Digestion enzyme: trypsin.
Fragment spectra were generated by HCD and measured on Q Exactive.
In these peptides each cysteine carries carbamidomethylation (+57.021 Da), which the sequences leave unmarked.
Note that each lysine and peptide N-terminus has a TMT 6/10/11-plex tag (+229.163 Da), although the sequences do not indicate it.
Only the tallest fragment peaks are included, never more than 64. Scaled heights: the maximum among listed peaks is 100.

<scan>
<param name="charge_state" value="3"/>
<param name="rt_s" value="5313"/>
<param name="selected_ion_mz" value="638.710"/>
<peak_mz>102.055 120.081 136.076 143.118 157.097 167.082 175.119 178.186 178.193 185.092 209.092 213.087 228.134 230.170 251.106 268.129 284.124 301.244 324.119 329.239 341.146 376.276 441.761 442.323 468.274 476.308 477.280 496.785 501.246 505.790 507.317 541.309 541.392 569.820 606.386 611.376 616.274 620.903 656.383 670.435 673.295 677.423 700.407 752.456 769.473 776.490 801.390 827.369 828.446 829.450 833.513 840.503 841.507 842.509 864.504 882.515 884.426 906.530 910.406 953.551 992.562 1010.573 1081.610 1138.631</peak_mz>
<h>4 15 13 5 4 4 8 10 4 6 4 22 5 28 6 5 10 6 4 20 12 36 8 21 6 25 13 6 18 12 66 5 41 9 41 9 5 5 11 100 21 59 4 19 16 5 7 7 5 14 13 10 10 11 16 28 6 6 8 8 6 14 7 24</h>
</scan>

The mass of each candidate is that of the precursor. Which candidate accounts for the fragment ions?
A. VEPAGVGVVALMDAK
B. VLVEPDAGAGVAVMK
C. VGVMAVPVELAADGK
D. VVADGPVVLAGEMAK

The peptide is VLVEPDAGAGVAVMK (B).

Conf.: almost certain
Assignments:
* 102.055 = immonium E
* 157.097 = internal-GV
* 185.092 = internal-PD-CO
* 213.087 = internal-PD
* 228.134 = internal-AGV
* 230.170 = whole tag
* 284.124 = internal-PDA
* 301.244 = a1
* 329.239 = b1
* 341.146 = internal-PDAG
* 376.276 = y1
* 442.323 = b2
* 507.317 = y2
* 541.392 = b3
* 606.386 = y3
* 670.435 = b4
* 677.423 = y4
* 776.490 = y5
* 833.513 = y6
* 864.504 = b6-H2O
* 882.515 = b6
* 953.551 = b7
* 992.562 = b8-H2O
* 1010.573 = b8
* 1081.610 = b9
* 1138.631 = b10